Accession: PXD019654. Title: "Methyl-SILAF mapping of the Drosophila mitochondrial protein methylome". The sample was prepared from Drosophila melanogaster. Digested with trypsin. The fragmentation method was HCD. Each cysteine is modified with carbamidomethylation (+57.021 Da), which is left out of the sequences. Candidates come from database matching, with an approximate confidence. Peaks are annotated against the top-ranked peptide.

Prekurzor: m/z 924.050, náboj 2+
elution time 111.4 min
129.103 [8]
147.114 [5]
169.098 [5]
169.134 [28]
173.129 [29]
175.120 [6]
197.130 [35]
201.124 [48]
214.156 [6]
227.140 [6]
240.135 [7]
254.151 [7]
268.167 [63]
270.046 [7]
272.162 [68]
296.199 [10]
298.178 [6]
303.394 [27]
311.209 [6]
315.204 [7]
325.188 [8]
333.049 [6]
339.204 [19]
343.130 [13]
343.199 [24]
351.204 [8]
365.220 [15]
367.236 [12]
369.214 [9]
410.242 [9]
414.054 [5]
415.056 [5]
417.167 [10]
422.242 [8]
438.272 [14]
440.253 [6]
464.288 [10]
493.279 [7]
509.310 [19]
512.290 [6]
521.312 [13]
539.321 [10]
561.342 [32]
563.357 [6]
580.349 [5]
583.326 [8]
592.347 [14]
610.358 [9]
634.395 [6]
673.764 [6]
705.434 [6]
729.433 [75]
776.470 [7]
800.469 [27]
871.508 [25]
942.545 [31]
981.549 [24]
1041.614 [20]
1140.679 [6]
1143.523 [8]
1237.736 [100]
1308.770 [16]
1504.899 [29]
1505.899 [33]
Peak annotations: 129.10 y1-H2O | 147.11 y1 | 169.10 internal AP | 169.13 internal PV-CO | 173.13 a2 | 197.13 internal PV | 201.12 b2 | 240.14 internal AAP | 254.15 b3-H2O | 268.17 internal APV | 272.16 b3 | 296.20 internal PVV | 315.20 a4 | 325.19 b4-H2O | 339.20 internal VAAP | 343.20 b4 | 365.22 y3 | 367.24 internal VAPV | 422.24 b5-H2O | 438.27 internal PVVAA | 440.25 b5 | 464.29 y4 | 509.31 internal PVVAAA | 512.29 internal PAPVF | 521.31 y11^2 | 539.32 b6 | 561.34 y5 | 563.36 internal PVAPVV | 583.33 internal PAPVFA | 592.35 b7-H2O | 610.36 b7 | 729.43 y7 | 800.47 y8 | 871.51 y9 | 942.55 y10 | 1041.61 y11 | 1140.68 y12 | 1237.74 y13 | 1308.77 y14 | 1504.90 y16 | 1505.90 y16 iso1
Sequence: TVAAPVAPVVAAAPAPVFAK
Chance of being right: 99%
PTMs: none
Chemical formula: C88H143N21O22
Bonds covered: 16 of 19
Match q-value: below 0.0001
Species: Drosophila melanogaster
Order not fixed by the main ion series: T1-V2, P14-A15, F18-A19